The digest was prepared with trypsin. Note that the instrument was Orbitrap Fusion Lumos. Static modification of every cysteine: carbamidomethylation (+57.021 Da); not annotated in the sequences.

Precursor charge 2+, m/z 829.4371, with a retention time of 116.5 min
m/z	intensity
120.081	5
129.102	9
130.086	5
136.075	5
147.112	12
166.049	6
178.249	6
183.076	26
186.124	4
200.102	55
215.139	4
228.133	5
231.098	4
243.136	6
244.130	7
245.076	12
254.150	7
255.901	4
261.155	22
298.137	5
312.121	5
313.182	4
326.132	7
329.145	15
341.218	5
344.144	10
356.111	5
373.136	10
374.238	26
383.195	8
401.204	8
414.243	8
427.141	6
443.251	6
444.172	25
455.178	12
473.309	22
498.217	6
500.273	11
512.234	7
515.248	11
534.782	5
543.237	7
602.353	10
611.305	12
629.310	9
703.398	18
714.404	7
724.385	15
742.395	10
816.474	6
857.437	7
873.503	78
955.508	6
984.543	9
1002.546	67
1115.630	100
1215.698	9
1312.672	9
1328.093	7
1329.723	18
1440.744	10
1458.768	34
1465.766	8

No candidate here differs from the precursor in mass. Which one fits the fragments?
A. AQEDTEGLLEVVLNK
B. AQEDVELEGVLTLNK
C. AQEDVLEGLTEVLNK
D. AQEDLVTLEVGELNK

C. Tally of matched b and y ions: 9 for A, 11 for B, 16 for C and 9 for D.

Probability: 99%
Annotated peaks: 129.102 is y1-H2O; 130.086 is y1-NH3; 147.112 is y1; 183.076 is b2-NH3; 200.102 is b2; 215.139 is internal-LT; 228.133 is internal-LN; 231.098 is internal-TE; 244.130 is y2-NH3; 245.076 is internal-ED; 261.155 is y2; 312.121 is b3-NH3; 326.132 is internal-EDV-H2O; 329.145 is b3; 344.144 is internal-EDV; 373.136 is internal-QED; 374.238 is y3; 401.204 is internal-EGLT; 427.141 is b4-NH3; 443.251 is internal-LTEV; 444.172 is b4; 473.309 is y4; 515.248 is a5; 543.237 is b5; 602.353 is y5; 703.398 is y6; 816.474 is y7; 873.503 is y8; 984.543 is y9-H2O; 1002.546 is y9; 1115.630 is y10; 1329.723 is y12; 1440.744 is y13-H2O; 1458.768 is y13